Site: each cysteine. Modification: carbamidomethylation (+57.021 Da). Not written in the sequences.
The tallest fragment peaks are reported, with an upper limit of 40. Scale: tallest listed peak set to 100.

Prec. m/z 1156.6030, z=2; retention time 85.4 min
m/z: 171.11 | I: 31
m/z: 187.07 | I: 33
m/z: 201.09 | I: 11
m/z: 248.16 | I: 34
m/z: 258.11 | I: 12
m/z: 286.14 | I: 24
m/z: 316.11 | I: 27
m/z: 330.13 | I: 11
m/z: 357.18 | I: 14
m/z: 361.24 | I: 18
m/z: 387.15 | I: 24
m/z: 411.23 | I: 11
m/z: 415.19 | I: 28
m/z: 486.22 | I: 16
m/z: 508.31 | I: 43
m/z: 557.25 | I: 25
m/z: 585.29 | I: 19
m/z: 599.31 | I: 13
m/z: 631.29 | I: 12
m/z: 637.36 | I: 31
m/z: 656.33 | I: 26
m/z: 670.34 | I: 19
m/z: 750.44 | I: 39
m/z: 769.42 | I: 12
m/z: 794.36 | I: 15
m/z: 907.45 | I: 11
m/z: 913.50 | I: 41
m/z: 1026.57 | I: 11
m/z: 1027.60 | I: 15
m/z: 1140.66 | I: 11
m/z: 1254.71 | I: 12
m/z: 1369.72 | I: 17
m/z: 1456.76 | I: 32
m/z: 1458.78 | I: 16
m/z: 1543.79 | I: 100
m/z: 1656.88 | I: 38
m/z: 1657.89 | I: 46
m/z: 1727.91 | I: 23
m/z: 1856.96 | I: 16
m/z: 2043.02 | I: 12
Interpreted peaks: y2 = 248.16, y3 = 361.24, y4 = 508.31, y5 = 637.36, y6 = 750.44, y7 = 913.50, y8 = 1026.57, y10 = 1254.71, y11 = 1369.72, y12 = 1456.76, y13 = 1543.79, y14 = 1656.88, y15 = 1727.91, y16 = 1856.96, y18 = 2043.02, b2 = 171.11, b6 = 585.29, b7 = 656.33, b8 = 769.42, int(GE) = 187.07, int(EA) = 201.09, int(VGE) = 286.14, int(GEE) = 316.11, int(EEA) = 330.13, int(GEEA) = 387.15, y14+i = 1657.89
Hits:
1. AVVGEEALSSDDLLYLEFLTK (confidence 99%)
PTMs: none; Elemental formula: C105H166N22O36; Calculated mass: 2311.1835 Da; Error: +3.4 ppm; Share of listed intensity explained: 77%; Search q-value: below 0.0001; Residues the ladder does not order: A1-V2, G4-E5, D12-L13, T20-K21

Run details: Digestion was done with trypsin. Tandem mass spectra were obtained by HCD.